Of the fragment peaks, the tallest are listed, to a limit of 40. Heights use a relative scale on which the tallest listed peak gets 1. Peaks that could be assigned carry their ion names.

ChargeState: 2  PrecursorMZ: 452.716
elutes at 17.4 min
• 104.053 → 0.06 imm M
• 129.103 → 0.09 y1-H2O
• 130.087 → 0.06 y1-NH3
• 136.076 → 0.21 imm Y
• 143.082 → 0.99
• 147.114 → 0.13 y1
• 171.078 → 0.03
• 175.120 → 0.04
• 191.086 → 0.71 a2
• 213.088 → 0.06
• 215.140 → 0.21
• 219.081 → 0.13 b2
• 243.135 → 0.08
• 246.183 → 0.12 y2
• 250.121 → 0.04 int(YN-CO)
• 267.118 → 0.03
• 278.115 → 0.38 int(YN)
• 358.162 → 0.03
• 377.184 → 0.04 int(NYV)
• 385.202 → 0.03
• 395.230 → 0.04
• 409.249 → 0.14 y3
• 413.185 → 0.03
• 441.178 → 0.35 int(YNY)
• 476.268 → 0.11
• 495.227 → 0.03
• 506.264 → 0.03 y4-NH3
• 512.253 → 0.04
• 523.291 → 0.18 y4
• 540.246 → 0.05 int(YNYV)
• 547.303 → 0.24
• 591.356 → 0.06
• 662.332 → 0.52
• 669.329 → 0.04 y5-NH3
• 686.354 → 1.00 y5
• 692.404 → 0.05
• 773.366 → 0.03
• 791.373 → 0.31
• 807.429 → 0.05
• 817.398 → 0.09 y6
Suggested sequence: SMYNYVK
Certainty: 0.99
Could also be: none found
Formula: C41H61N9O12S; Matched intensity: 56%; Source protein: Large ribosomal subunit protein eL15 (rpl15e, P61370); Observed mass: 903.417 Da; Residues the ladder does not order: none
Likely co-fragmented peptide: IEDAGLMR [z=2] - y1 175.120, b2 243.135, b3 358.162, y4 476.268, y5 547.303, y6 662.332, y7 791.373

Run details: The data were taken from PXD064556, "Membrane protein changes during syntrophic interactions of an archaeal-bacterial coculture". Organisms in this study: Nitratidesulfovibrio vulgaris str. Hildenborough and Methanococcus maripaludis S2. Recorded for this sample: material: whole cells; medium: CCMA medium, anaerobic, 37 °C; time: stationary phase. The proteins were cleaved with trypsin. Tandem mass spectra were obtained on Orbitrap Exploris 480 by means of HCD fragmentation.